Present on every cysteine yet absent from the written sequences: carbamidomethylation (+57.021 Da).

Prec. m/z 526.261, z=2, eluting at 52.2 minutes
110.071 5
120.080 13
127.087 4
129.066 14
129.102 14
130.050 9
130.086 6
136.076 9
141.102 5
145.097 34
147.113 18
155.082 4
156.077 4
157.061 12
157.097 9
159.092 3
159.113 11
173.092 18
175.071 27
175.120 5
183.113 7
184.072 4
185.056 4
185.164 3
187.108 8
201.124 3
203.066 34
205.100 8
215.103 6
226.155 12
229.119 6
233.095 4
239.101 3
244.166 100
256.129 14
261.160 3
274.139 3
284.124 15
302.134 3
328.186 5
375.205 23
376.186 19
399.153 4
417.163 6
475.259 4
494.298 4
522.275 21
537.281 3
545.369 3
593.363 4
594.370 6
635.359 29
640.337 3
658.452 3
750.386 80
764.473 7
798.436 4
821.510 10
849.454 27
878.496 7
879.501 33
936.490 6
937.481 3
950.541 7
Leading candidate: N(+0.98)SVDLFMPK
Match confidence: confident, 99%
Modifications: deamidation on N1
Molecular formula: C47H74N10O15S
Intensity explained: 65%
Bonds covered: 8 of 8
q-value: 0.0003
Neutral mass: 1050.507 Da
Matched peaks: {"y1": 147.113, "y2": 244.166, "y3": 375.205, "y4": 522.275, "y5": 635.359, "y6": 750.386, "y7": 849.454, "y8": 936.490, "b2": 203.066, "b3": 302.134, "b4": 417.163, "y1-H2O": 129.102, "y1-NH3": 130.086, "y2-H2O": 226.155, "b2-H2O": 185.056, "b3-H2O": 284.124, "b4-H2O": 399.153, "a2": 175.071, "a3": 274.139, "internal SV-CO": 159.113, "internal SV": 187.108, "internal DL-CO": 201.124, "internal VD": 215.103, "internal DL": 229.119, "internal LF": 261.160, "internal VDL": 328.186, "internal DLF": 376.186, "internal VDLF": 475.259, "immonium F": 120.080}

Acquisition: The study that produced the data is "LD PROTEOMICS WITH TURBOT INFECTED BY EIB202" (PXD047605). Biological source: Scophthalmus maximus. Recorded for this sample: material: liver lipid droplets; time: 48 hours post-injection; treatment: PBS injection (control). The enzyme used for digestion was trypsin. Data were collected with HCD fragmentation on Q Exactive HF.